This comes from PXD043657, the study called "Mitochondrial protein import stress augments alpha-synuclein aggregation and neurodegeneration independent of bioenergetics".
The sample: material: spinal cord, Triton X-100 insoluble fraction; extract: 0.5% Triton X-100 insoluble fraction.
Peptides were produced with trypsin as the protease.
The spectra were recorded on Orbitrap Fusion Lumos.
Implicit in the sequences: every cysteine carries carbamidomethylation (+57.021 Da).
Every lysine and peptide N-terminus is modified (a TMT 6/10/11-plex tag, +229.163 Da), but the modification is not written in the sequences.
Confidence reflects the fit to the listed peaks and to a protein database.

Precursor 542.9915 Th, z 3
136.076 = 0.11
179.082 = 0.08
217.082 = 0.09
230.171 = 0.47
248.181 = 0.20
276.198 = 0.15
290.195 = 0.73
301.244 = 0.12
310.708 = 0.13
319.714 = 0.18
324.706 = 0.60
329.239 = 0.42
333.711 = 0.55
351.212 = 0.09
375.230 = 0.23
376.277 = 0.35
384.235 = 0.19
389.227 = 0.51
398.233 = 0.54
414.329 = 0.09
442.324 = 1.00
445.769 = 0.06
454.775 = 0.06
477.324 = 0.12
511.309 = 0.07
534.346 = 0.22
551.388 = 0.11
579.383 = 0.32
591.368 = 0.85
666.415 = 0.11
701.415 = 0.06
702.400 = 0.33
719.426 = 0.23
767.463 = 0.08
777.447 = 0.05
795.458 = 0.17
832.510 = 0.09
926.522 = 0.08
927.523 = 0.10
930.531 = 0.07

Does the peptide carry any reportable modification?
No modifications to list.

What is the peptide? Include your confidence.
VIHSELQGGTK
Match probability: 99%

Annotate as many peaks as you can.
217.082 SE internal; 230.171 tag ion; 290.195 b3^2; 301.244 a1; 324.706 b4-H2O^2; 329.239 b1; 333.711 b4^2; 351.212 y5-H2O^2; 376.277 y1; 389.227 b5-H2O^2; 398.233 b5^2; 414.329 a2; 442.324 b2; 445.769 b6-H2O^2; 454.775 b6^2; 477.324 y2; 534.346 y3; 551.388 a3; 579.383 b3; 591.368 y4; 666.415 b4; 701.415 y5-H2O; 702.400 y5-NH3; 719.426 y5; 767.463 a5; 777.447 b5-H2O; 795.458 b5; 832.510 y6

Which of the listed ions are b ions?
b1, b2, b3, b4, b5 and b6.